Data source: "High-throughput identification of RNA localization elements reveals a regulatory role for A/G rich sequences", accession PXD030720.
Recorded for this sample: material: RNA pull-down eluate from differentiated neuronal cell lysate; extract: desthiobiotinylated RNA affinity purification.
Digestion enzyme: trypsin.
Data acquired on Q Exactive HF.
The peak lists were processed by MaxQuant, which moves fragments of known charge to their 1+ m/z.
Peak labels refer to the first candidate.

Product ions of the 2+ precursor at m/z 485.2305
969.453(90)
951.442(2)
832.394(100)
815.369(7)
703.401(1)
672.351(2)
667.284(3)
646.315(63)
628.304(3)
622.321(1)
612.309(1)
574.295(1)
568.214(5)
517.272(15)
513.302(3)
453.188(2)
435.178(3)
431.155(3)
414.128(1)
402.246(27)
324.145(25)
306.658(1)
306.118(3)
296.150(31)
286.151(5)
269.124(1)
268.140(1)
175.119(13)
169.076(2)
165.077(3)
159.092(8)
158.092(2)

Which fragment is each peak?
175.119  y1
402.246  y3
517.272  y4
646.315  y5
832.394  y6
324.145  b2
453.188  b3
568.214  b4
667.284  b5
158.092  y1-NH3
286.151  y2-NH3
628.304  y5-H2O
815.369  y6-NH3
435.178  b3-H2O
296.150  a2
969.453  parent
431.155  int. WED
159.092  imm(W)

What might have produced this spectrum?
HWEDVQR
Reliability: 99%